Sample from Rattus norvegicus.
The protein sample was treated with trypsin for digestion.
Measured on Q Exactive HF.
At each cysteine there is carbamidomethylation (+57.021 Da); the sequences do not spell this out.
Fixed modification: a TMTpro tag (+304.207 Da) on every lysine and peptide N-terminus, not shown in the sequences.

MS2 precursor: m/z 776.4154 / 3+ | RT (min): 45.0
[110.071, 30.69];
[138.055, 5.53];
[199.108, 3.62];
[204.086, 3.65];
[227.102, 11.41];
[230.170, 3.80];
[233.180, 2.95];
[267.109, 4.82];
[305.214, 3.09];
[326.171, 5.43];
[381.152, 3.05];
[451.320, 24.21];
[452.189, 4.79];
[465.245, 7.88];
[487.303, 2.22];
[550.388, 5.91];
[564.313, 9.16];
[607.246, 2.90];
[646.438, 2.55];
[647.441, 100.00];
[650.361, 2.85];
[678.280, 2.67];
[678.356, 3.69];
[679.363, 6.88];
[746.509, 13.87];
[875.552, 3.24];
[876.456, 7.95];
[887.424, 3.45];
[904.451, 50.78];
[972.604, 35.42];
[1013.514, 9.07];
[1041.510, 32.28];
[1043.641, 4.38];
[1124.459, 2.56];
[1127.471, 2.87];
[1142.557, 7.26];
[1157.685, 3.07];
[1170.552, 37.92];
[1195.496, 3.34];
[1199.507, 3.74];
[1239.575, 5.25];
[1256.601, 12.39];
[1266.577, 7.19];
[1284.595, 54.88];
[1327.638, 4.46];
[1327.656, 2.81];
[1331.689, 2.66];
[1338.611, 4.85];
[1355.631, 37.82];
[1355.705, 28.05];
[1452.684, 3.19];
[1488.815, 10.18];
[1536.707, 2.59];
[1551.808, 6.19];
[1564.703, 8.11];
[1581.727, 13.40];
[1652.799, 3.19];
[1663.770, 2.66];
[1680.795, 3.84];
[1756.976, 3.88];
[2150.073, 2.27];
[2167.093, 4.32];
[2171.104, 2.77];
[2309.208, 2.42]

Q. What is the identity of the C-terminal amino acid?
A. Lysine (K)

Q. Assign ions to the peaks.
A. y1 = 451.320; y2 = 550.388; y3 = 647.441; y4 = 746.509; y5 = 875.552; y6 = 972.604; y7 = 1043.641; y8 = 1157.685; b1 = 465.245; b2 = 564.313; b3 = 678.356; b5 = 904.451; b6 = 1041.510; b7 = 1170.552; b8 = 1284.595; b9 = 1355.631; b10 = 1452.684; b11 = 1581.727; b12 = 1680.795; b5-NH3 = 887.424; b8-H2O = 1266.577; b9-NH3 = 1338.611; b11-NH3 = 1564.703; b12-NH3 = 1663.770; a3 = 650.361; a5 = 876.456; a6 = 1013.514; a7 = 1142.557; a8 = 1256.601; a9 = 1327.638; a12 = 1652.799; PE-CO internal = 199.108; PE internal = 227.102; EH internal = 267.109; PEV internal = 326.171; HEN internal = 381.152; HENA internal = 452.189; PEHEN internal = 607.246; PEHENA internal = 678.280; H immonium = 110.071; cleaved tag = 305.214

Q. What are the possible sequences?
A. CVNPEHENAPEVPVK (high)